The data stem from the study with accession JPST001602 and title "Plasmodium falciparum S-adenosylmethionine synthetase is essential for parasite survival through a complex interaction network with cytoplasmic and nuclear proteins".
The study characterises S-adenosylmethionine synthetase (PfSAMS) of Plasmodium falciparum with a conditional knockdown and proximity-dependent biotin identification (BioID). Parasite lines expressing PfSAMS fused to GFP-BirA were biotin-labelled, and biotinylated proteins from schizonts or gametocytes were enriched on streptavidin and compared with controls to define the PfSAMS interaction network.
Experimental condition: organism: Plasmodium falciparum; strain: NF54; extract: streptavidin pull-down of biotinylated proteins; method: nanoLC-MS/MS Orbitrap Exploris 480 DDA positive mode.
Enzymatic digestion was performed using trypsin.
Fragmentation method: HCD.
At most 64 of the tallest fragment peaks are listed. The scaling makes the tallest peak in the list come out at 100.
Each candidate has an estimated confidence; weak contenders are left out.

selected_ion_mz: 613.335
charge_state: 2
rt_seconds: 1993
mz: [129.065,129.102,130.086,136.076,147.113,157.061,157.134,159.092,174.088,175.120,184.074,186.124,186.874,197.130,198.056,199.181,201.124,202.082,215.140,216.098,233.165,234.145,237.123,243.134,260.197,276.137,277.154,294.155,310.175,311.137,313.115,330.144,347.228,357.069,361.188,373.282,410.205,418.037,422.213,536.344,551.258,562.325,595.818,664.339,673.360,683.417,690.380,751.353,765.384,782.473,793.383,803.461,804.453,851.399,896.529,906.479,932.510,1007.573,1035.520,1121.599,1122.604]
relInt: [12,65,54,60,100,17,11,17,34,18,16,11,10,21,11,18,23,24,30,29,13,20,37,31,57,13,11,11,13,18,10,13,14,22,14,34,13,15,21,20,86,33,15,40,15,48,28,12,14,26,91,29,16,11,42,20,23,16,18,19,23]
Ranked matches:
  NSQNVFYILK (99%)
Formula: C57H88N14O16; Matched intensity: 39%; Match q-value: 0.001; Order taken from the database: N1-S2
Ions assigned:
* 147.11 = y1
* 260.20 = y2
* 373.28 = y3
* 536.34 = y4
* 683.42 = y5
* 782.47 = y6
* 896.53 = y7
* 202.08 = b2
* 330.14 = b3
* 129.10 = y1-H2O
* 130.09 = y1-NH3
* 1007.57 = y8-NH3
* 184.07 = b2-H2O
* 313.12 = b3-NH3
* 174.09 = a2
* 361.19 = internal NVF
* 136.08 = Y immonium